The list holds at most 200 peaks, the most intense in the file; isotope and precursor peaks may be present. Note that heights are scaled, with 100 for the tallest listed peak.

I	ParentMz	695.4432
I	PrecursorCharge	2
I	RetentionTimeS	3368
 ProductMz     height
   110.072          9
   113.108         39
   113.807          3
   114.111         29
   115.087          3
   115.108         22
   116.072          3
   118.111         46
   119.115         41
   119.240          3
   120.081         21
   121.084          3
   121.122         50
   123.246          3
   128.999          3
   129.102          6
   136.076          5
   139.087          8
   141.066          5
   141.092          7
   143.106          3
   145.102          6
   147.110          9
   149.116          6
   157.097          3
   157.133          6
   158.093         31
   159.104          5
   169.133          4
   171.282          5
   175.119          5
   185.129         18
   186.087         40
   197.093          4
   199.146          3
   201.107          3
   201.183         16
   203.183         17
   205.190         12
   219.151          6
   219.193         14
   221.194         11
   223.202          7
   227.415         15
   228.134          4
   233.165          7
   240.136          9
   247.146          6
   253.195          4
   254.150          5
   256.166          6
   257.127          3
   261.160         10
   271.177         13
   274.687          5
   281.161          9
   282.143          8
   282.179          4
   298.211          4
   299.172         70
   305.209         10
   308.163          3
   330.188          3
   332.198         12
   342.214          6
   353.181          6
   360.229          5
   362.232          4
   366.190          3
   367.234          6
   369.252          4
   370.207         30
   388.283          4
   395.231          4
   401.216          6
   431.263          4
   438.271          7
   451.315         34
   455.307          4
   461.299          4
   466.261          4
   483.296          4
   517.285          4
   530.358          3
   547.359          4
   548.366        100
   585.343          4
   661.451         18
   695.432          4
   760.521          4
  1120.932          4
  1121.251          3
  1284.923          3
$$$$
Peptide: NALALFVLPK(itraq8)
Confidence: 99%
Elemental formula: C60[13C]7H112N15[15N]O15; Theoretical neutral mass: 1388.8698 Da; Species: Capra hircus; Precursor neutral mass: 1388.872 Da; Stretches of unproven order: N1-A2
Matched peaks: reporter at 113.11, reporter at 114.11, reporter at 115.11, reporter at 118.11, reporter at 119.12, reporter at 121.12, internal AL-CO at 157.13, a2 at 158.09, internal AL at 185.13, b2 at 186.09, internal FV-CO at 219.15, internal LF-CO at 233.17, internal FV at 247.15, internal ALA at 256.17, internal LF at 261.16, a3 at 271.18, b3-H2O at 281.16, b3-NH3 at 282.14, internal LAL at 298.21, b3 at 299.17, internal ALF at 332.20, a4 at 342.21, b4-NH3 at 353.18, internal LFV at 360.23, b4 at 370.21, internal ALFV at 431.26, y1 at 451.32, b5-NH3 at 466.26, b5 at 483.30, y2-H2O at 530.36, y2 at 548.37, y3 at 661.45, y4 at 760.52

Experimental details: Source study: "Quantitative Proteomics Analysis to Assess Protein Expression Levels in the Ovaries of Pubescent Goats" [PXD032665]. Organism: Capra hircus. The protease used was trypsin. Mass spectrometer used: Q Exactive HF.